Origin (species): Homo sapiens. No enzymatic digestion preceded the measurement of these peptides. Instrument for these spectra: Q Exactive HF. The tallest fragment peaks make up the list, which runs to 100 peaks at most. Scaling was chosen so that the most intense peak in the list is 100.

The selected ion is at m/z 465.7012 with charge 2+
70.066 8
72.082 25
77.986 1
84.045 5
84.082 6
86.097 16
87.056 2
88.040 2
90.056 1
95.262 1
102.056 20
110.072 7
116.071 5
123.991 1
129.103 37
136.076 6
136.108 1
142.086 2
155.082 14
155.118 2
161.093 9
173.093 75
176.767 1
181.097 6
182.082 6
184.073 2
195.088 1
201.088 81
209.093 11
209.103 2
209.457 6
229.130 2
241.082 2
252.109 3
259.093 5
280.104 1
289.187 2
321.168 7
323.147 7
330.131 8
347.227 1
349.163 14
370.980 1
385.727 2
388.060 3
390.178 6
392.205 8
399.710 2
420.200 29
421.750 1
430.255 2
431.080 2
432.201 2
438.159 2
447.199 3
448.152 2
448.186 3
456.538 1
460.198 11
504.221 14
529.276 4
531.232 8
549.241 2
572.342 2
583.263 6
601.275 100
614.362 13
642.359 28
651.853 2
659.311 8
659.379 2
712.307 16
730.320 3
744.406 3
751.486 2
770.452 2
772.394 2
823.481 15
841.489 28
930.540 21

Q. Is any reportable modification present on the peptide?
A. The answer is no.

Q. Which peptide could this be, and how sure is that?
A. AEEPGGHAY (very strong)

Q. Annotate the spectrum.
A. y1 (182.082), y3 (390.178), y4 (447.199), y5 (504.221), y6 (601.275), y7 (730.320), b2 (201.088), b3 (330.131), y7-H2O (712.307), a2 (173.093), internal PG (155.082), internal GH (195.088), internal HA (209.103), internal EE-H2O (241.082), internal GGH (252.109), internal EE (259.093), internal GGHA (323.147), internal PGGH (349.163), internal PGGHA (420.200), P immonium (70.066), E-H2O immonium (84.045), E immonium (102.056), H immonium (110.072), Y immonium (136.076)

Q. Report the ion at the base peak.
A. The peak at m/z 601.275 belongs to y6, i.e. the last 6 residues (PGGHAY), charge 1+.

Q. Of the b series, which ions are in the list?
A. b2 and b3.